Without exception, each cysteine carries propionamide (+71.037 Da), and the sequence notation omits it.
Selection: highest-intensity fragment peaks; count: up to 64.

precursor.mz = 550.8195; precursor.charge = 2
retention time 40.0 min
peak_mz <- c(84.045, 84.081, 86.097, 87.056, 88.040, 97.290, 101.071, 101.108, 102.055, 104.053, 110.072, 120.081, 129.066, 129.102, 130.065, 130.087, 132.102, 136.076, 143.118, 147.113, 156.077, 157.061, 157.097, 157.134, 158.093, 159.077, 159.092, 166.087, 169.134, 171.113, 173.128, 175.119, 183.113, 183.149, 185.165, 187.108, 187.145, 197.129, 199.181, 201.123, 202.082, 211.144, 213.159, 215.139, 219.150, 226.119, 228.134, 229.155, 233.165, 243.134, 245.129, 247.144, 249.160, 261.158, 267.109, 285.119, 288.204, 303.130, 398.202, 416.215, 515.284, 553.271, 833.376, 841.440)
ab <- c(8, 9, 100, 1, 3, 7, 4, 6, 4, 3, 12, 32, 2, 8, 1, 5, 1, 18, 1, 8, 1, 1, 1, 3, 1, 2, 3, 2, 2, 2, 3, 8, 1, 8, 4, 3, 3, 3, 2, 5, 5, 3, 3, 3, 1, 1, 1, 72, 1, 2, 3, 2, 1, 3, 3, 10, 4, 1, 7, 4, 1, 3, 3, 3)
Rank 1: NSTIVFPLPI (99%)
Monoisotopic mass: 1099.6277 Da
Error: -3.0 ppm
Bonds covered: 6 of 9
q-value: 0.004
Source protein: Stomatin (STOM, P27105)
Taxon: Homo sapiens
Measured neutral mass: 1099.624 Da
Fragment assignments: y(1) 132.102, y(2) 229.155, b(2) 202.082, b(3) 303.130, b(4) 416.215, b(5) 515.284, y(2)-H2O 211.144, b(3)-H2O 285.119, b(4)-H2O 398.202, a(1) 87.056, internal IV-CO 185.165, internal TI-CO 187.145, internal TI-H2O 197.129, internal IV 213.159, internal TI 215.139, internal VF-CO 219.150, internal FP 245.129, internal VF 247.144, Imm-L/I 86.097, Imm-F 120.081

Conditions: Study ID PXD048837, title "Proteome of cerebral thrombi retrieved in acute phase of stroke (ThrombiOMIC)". Origin (species): Homo sapiens. Conditions of this sample: material: cerebral thrombus; clinical group: acute ischemic stroke with large vessel occlusion; treatment: mechanical thrombectomy; extract: gel portion 130-40 kDa, in-gel tryptic digest. Proteins were proteolysed with trypsin. Fragmentation was carried out by HCD, with Q Exactive as the instrument.